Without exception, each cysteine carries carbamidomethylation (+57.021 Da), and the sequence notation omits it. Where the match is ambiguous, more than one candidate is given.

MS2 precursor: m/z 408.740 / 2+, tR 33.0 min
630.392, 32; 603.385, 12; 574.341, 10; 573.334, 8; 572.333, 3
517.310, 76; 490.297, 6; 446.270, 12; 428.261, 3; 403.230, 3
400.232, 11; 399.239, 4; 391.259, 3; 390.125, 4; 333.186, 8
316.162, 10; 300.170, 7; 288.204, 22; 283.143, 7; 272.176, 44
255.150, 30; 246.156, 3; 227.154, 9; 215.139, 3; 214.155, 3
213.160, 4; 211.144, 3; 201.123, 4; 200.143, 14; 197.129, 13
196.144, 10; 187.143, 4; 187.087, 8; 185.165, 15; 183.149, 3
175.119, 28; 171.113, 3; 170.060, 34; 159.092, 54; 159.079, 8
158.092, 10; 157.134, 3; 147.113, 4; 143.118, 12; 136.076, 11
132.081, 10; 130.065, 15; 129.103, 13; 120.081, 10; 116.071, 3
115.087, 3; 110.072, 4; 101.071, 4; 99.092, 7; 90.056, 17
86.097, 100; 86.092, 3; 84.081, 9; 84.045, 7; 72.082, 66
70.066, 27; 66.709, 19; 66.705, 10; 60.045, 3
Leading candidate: WLAISAR (fairly high, 90%); else WLALSAR (very low, 10%)
I/L variants: identical fragment masses.
Formula: C38H61N11O9
Monoisotopic mass: 815.4654 Da
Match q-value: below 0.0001
Precursor neutral mass: 815.465 Da
Residues the ladder does not order: none
Ion assignments for the leading candidate: imm. S (60.045) | imm. L/I (86.097) | y1-NH3 (158.092) | imm. W (159.092) | y1 (175.119) | internal IS (201.123) | y2 (246.156) | a2 (272.176) | b2 (300.170) | y3-NH3 (316.162) | y3 (333.186) | parent-NH3(2+) (400.232) | y4-H2O (428.261) | y4 (446.270) | y5 (517.310) | y6 (630.392)

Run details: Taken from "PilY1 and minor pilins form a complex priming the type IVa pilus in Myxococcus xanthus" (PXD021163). Organism of origin: Myxococcus xanthus DK 1622. The protease used was trypsin. Measurements were performed with Q Exactive as the instrument.